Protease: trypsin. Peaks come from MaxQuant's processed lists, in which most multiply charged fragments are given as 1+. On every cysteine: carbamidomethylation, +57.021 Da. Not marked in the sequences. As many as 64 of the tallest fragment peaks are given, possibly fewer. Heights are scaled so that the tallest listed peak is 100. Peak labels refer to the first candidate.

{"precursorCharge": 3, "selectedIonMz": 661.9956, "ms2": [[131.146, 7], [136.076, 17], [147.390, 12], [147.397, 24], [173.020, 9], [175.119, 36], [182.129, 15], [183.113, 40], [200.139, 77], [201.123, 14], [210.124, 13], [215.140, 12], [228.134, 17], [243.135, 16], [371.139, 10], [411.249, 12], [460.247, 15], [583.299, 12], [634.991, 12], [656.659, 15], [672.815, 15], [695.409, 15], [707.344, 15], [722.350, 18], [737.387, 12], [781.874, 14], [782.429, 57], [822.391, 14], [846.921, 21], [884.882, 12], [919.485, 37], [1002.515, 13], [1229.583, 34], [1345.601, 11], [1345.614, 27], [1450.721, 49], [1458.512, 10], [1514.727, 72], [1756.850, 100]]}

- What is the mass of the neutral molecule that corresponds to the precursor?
  With 1.00728 as the proton mass, (m/z − 1.00728) × 3 = 1982.965 Da.

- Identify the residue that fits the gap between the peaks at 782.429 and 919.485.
  The residue mass of histidine (H) is 137.059, which matches the gap of 137.056.

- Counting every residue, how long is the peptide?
  17 amino acid residues.

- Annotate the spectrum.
  136.076 Imm-Y, 175.119 y1, 200.139 a2, 210.124 b2-18, 215.140 int. LE-28, 228.134 b2, 243.135 int. LE, 411.249 y3, 460.247 y8^2, 672.815 y11^2, 722.350 y12^2, 737.387 b7-18, 782.429 y7, 822.391 y14^2, 919.485 y8, 1229.583 y10, 1450.721 y13-64, 1514.727 y13, 1756.850 y15

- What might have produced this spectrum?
  QVLEAVDYM[+15.9949]HSQGVVHR [almost certain, 99%]

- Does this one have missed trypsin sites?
  Count: 0.

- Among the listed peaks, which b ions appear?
  b2.